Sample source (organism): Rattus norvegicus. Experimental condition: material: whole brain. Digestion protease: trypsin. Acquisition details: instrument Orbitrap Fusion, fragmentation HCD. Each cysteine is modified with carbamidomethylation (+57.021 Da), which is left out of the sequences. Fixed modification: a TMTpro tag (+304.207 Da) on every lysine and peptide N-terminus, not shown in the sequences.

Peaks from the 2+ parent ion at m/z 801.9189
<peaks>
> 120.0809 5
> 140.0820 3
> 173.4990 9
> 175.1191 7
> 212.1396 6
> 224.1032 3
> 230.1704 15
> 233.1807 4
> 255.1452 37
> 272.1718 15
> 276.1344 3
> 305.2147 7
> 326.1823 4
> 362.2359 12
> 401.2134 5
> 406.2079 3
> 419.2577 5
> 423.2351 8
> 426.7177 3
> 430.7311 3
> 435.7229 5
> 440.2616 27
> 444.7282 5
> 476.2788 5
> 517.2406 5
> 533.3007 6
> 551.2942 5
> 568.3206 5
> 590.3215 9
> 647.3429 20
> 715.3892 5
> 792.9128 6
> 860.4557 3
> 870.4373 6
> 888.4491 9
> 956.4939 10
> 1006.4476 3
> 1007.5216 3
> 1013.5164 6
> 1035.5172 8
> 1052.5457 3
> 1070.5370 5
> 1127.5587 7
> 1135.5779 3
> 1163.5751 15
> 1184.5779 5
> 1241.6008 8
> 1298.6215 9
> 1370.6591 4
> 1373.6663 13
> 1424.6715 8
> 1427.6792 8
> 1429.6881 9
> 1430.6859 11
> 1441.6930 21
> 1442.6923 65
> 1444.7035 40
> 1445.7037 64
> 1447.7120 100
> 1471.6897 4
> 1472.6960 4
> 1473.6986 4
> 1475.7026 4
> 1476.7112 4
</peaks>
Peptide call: GGGGGGPGSFQPAPR
Estimated confidence: 99%
Other candidates: none close
Monoisotopic mass: 1601.8235 Da
Mass error: -0.2 ppm
Matched intensity: 39%
Backbone bonds with an ion: 11 of 14
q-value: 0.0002
Measured neutral mass: 1601.823 Da
Residues the ladder does not order: P7-S9, P12-A13
Ion assignments:
- 120.0809: imm(F)
- 175.1191: y1
- 255.1452: y2-NH3
- 272.1718: y2
- 305.2147: intact tag
- 326.1823: y3-NH3
- 362.2359: b1
- 419.2577: b2
- 423.2351: y4-NH3
- 440.2616: y4
- 476.2788: b3
- 517.2406: int. PGSFQ
- 533.3007: b4
- 551.2942: y5-NH3
- 568.3206: y5
- 590.3215: b5
- 647.3429: b6
- 715.3892: y6
- 792.9128: precursor-H2O(2+)
- 860.4557: a9
- 870.4373: b9-H2O
- 888.4491: b9
- 956.4939: y9
- 1007.5216: a10
- 1013.5164: y10
- 1035.5172: b10
- 1070.5370: y11
- 1127.5587: y12
- 1135.5779: a11
- 1163.5751: b11
- 1184.5779: y13
- 1241.6008: y14